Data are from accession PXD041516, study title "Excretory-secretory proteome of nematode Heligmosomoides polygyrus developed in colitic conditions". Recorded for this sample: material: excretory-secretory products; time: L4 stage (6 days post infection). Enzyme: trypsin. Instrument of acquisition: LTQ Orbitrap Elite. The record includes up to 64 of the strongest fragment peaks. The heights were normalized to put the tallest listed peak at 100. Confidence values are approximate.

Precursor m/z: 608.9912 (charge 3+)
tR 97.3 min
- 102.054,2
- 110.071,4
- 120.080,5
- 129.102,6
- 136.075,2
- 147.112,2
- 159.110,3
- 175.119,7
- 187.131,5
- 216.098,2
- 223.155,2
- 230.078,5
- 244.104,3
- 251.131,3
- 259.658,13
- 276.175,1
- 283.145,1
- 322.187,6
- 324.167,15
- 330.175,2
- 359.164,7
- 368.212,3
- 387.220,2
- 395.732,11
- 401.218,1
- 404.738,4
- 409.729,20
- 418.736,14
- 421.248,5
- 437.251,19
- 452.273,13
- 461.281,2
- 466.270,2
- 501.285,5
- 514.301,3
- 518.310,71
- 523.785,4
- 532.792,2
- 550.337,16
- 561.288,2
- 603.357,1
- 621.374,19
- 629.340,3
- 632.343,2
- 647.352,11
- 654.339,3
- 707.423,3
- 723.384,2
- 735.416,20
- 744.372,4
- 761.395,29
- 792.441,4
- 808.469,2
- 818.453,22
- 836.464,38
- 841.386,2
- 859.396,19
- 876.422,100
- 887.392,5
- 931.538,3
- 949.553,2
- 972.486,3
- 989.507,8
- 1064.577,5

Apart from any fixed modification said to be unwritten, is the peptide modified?
No modification to report.

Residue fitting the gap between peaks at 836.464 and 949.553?
That is a gap of 113.089, so it matches leucine or isoleucine (L/I) (residue mass 113.084).

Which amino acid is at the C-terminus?
Arginine, R.

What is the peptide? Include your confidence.
1. SVHILANTIDNEPVFR (prob. 99%)

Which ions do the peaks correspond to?
876.422 (y7) | 518.310 (y4) | 836.464 (b8) | 761.395 (y6) | 818.453 (b8-H2O) | 409.729 (b8-H2O 2+) | 735.416 (b7) | 437.251 (b4) | 859.396 (y7-NH3) | 621.374 (b6) | 550.337 (b5) | 324.167 (b3) | 418.736 (b8 2+) | 259.658 (y4 2+) | 647.352 (y5) | 989.507 (y8) | 175.119 (y1) | 322.187 (y2) | 120.080 (imm. F) | 1064.577 (b10) | 230.078 (int. DN) | 501.285 (y4-NH3) | 110.071 (imm. H) | 523.785 (b10-H2O 2+) | 744.372 (y6-NH3) | 972.486 (y8-NH3) | 654.339 (b12 2+) | 368.212 (b7 2+) | 931.538 (b9-H2O) | 707.423 (a7) | 629.340 (y5-H2O) | 466.270 (b9-H2O 2+) | 102.054 (imm. E) | 216.098 (int. NT) | 808.469 (a8) | 532.792 (b10 2+) | 949.553 (b9) | 603.357 (b6-H2O)

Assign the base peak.
Peak at m/z 876.422, assigned y7: the last 7 residues (DNEPVFR), charge 1+.